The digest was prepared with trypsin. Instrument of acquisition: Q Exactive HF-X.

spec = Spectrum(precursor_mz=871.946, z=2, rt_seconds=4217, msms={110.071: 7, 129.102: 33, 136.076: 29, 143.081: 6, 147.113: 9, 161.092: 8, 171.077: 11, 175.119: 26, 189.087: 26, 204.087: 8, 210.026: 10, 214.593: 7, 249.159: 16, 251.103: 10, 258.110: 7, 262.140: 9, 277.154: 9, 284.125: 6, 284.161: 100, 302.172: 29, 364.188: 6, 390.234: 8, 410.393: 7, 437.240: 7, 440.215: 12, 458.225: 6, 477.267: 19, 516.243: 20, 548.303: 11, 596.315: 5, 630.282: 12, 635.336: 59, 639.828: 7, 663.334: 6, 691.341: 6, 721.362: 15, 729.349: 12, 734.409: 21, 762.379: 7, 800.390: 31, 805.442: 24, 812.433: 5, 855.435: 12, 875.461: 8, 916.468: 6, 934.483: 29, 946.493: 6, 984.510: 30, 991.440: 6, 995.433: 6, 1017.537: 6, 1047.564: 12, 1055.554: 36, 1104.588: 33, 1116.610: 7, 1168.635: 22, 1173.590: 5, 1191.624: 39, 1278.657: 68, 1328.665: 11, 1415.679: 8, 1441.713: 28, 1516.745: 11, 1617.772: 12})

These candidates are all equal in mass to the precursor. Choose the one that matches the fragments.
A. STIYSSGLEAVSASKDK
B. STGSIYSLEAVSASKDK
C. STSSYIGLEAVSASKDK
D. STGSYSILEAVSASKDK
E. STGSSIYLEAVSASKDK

A, STIYSSGLEAVSASKDK.

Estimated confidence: 99%
Matched peaks:
m/z 129.102: y1-18
m/z 136.076: imm(Y)
m/z 147.113: y1
m/z 161.092: a2
m/z 171.077: b2-18
m/z 189.087: b2
m/z 249.159: internal IY-28
m/z 251.103: internal YS
m/z 262.140: y2
m/z 277.154: internal IY
m/z 284.161: b3-18
m/z 302.172: b3
m/z 364.188: internal IYS
m/z 390.234: y3
m/z 477.267: y4
m/z 548.303: y5
m/z 596.315: y12^2+
m/z 635.336: y6
m/z 639.828: y13^2+
m/z 721.362: y14^2+
m/z 734.409: y7
m/z 805.442: y8
m/z 916.468: y9-18
m/z 934.483: y9
m/z 1047.564: y10
m/z 1104.588: y11
m/z 1191.624: y12
m/z 1278.657: y13
m/z 1441.713: y14